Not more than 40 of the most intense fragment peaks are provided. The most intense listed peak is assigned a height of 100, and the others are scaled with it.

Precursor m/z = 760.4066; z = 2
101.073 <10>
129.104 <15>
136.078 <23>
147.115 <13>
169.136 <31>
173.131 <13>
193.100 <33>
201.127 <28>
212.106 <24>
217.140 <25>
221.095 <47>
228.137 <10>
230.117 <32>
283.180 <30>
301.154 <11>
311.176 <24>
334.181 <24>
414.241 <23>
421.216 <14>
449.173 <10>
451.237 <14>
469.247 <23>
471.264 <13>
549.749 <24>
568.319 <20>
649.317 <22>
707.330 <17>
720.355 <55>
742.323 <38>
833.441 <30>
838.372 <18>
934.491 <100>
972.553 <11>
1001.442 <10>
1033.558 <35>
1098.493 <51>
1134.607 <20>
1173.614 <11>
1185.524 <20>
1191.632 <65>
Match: AGTVGTVTIATNMAGR (prob. 99%)
Modifications: none
Chemical formula: C62H110N20O22S
Mass error: +10.7 ppm
Bond coverage: 9 of 15
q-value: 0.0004
Organism: Brochothrix thermosphacta
Precursor neutral mass: 1518.799 Da
Stretches of unproven order: A1-T3, N12-R16
Labelled peaks:
a2	101.073
internal TV-CO	173.131
internal TV	201.127
b3-H2O	212.106
b3	230.117
b4-H2O	311.176
b6-H2O	469.247
b7-H2O	568.319
y6	649.317
y7	720.355
y8	833.441
y9	934.491
b11	972.553
y10	1033.558
y11	1134.607
y12-H2O	1173.614
y12	1191.632
Likely interfering peptide: GYLSPYMSTDQEK, charge 2, m/z 759.85; its peaks: y1 147.115, b2 221.095, b3 334.181, b4 421.216, y6 707.330, y7 838.372, y8 1001.442, y9 1098.493, y10 1185.524

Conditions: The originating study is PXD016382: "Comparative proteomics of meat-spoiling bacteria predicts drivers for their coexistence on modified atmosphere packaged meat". Conditions of this sample: material: bacterial cells; medium: meat simulation medium; time: exponential growth phase. Digestion enzyme: trypsin. Fragment spectra were generated by HCD and measured on Q Exactive HF-X.